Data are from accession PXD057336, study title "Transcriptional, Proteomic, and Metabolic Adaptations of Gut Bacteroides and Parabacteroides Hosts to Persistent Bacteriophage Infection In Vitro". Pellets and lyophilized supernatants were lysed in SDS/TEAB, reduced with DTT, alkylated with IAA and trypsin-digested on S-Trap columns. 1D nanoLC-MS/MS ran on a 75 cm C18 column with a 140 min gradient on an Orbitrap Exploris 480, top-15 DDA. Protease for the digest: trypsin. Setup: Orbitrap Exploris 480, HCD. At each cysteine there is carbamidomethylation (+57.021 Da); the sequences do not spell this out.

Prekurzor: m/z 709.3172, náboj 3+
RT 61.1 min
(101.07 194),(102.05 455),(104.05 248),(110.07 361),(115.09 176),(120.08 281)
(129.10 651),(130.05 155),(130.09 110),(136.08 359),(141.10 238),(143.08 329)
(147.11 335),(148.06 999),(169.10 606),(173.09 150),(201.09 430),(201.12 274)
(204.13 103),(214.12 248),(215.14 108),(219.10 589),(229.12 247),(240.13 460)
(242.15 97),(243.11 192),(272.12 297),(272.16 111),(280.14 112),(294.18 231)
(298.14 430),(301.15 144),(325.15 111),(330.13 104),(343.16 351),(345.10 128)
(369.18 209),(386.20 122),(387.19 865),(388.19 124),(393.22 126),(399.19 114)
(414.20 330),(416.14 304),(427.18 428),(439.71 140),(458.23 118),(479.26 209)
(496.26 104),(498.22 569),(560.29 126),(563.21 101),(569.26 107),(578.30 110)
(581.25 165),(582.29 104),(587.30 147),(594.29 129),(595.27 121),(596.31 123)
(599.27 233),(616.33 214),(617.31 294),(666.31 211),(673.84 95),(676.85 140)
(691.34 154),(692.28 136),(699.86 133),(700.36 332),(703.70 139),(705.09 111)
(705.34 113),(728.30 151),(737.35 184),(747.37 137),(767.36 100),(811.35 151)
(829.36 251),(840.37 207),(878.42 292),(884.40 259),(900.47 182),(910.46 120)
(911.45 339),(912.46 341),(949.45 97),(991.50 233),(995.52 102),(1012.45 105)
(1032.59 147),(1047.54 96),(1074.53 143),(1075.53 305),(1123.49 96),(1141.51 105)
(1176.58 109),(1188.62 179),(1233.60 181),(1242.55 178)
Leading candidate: AAAEAPAEEATETPAEEAPAAE
How sure: 0.99
Modifications: none
Calculated mass: 2124.9335 Da
Share of listed intensity explained: 42%
Protein's organism: Bacteroides intestinalis
Observed mass: 2124.930 Da
Residues the ladder does not order: P6-A7, A10-T11, P14-E17, P19-A20
Peak identities: 102.05 = imm E, 115.09 = a2, 130.05 = y1-18, 143.08 = b2, 148.06 = y1, 201.09 = y2-18, 214.12 = b3, 219.10 = y2, 240.13 = int(APA), 272.12 = y3-18, 298.14 = int(EAP), 325.15 = b4-18, 330.13 = int(AEE), 343.16 = b4, 369.18 = y4-18, 386.20 = a5, 387.19 = y4, 399.19 = int(ETPA), 414.20 = b5, 427.18 = int(PAEE), 458.23 = y5, 498.22 = int(PAEEA), 569.26 = y6-18, 582.29 = b7, 595.27 = int(PAEEAP), 599.27 = int(PAEEAT), 840.37 = b9, 884.40 = y9, 1012.45 = b11, 1123.49 = b12-18, 1141.51 = b12, 1242.55 = b13